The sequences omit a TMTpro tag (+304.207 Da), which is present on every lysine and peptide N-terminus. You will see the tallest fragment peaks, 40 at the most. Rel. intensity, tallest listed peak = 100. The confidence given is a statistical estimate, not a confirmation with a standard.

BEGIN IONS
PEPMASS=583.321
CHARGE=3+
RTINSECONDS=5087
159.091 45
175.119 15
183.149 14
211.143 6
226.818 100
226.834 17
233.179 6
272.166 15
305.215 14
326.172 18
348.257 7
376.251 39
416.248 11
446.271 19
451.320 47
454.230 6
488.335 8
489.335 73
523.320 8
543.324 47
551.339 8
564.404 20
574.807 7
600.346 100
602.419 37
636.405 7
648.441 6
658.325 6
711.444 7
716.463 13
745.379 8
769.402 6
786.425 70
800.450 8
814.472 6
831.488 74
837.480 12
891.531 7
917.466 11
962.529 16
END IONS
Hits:
- ALLNDMWGPGLTR 99%
Modifications: only the fixed ones
Theoretical neutral mass: 1746.9412 Da
Annotation: 600.346 [y6], 831.488 [b5], 489.335 [b2], 786.425 [y7], 543.324 [y5], 159.091 [immonium W], 376.251 [b1], 602.419 [b3], 446.271 [y4], 962.529 [b6], 175.119 [y1], 272.166 [y5^2+], 305.215 [whole tag], 716.463 [b4], 917.466 [y8], 348.257 [a1], 769.402 [y7-NH3]

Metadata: Enzyme used for proteolysis: trypsin. Analysis was carried out on Orbitrap Fusion Lumos.